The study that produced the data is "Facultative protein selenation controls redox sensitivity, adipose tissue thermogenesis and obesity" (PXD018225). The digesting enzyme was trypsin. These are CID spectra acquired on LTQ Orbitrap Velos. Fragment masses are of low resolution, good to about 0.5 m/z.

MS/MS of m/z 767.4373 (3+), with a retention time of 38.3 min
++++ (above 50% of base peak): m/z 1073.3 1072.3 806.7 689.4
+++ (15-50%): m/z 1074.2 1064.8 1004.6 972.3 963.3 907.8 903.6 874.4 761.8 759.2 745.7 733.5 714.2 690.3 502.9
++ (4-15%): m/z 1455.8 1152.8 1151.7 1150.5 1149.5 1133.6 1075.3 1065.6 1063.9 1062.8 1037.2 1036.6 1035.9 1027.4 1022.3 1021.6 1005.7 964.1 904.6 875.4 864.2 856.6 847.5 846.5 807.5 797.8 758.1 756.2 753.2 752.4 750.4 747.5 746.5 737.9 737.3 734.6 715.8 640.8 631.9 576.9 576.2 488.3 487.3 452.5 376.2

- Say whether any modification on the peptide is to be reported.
  Yes. Modification entry: a TMT 6/10/11-plex tag on the N-terminus, a TMT 6/10/11-plex tag on K14 and a TMT 6/10/11-plex tag on K15.

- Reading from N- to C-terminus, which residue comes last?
  K, that is, lysine.

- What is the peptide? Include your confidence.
  [TMT6plex]-GAESDGQFQFTGIK[TMT6plex]K[TMT6plex] (99%)

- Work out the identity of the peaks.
  376.2 = y1+, 452.5 = y4++, 487.3 = b3+, 488.3 = b3+ iso1, 689.4 = b5+, 690.3 = b5+ iso1, 714.2 = y8++, 733.5 = y2+, 734.6 = y2+ iso1, 761.8 = parent-H2O+++, 806.7 = y10++, 864.2 = y11++, 874.4 = b7+, 875.4 = b7+ iso1, 903.6 = y4+, 904.6 = y4+ iso1, 907.8 = y12++, 963.3 = b14++ or y13-H2O++, 972.3 = y13++, 1004.6 = y5+, 1005.7 = y5+ iso1, 1021.6 = b8+, 1149.5 = b9+